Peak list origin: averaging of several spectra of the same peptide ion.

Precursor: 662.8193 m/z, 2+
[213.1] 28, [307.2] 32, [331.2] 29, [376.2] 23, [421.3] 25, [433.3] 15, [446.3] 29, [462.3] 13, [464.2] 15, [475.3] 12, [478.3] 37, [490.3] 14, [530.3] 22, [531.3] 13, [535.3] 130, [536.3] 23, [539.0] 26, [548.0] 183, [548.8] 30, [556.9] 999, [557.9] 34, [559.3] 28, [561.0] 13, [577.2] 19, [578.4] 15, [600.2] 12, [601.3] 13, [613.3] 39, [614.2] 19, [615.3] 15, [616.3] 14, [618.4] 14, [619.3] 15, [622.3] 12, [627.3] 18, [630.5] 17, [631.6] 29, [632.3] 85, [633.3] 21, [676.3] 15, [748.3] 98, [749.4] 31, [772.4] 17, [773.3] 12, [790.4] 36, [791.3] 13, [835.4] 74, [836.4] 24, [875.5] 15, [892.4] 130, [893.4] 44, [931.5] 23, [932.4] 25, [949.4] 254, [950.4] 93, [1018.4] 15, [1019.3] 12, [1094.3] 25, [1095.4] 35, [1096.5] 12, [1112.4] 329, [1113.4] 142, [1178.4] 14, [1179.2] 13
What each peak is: b2 = 213.1 | y2 = 307.2 | b3 = 376.2 | y3 = 421.3 | y4 = 478.3 | y5 = 535.3 | y5 13C = 536.3 | y11-H2O^2 = 548.0 | y11^2 = 556.9 | b6-H2O = 559.3 | y12^2 = 613.3 | y6-NH3 = 632.3 | y6-NH3 13C = 633.3 | y7 = 748.3 | y7 13C = 749.4 | b8 = 790.4 | b8 13C = 791.3 | y8 = 835.4 | y8 13C = 836.4 | y9 = 892.4 | y9 13C = 893.4 | y10-H2O = 931.5 | y10-NH3 = 932.4 | y10 = 949.4 | y10 13C = 950.4 | y11-NH3 = 1095.4 | y11-NH3 13C = 1096.5 | y11 = 1112.4 | y11 13C = 1113.4
Assignment: VIYGGSVNGGNC[Carbamidomethyl]K [confident, 99%]
Mods: carbamidomethylation on C12
Molecular formula: C55H89N17O19S
Calculated monoisotopic mass: 1323.6241 Da
Intensity explained: 83%
From protein: Triosephosphate isomerase (tpi1, P07669)
Organism: Schizosaccharomyces pombe
Order not fixed by the main ion series: V7-N8, C12-K13

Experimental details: Material from Schizosaccharomyces pombe was analysed. Note that fragmentation was by CID. Fragment masses are of low resolution, good to about 0.5 m/z.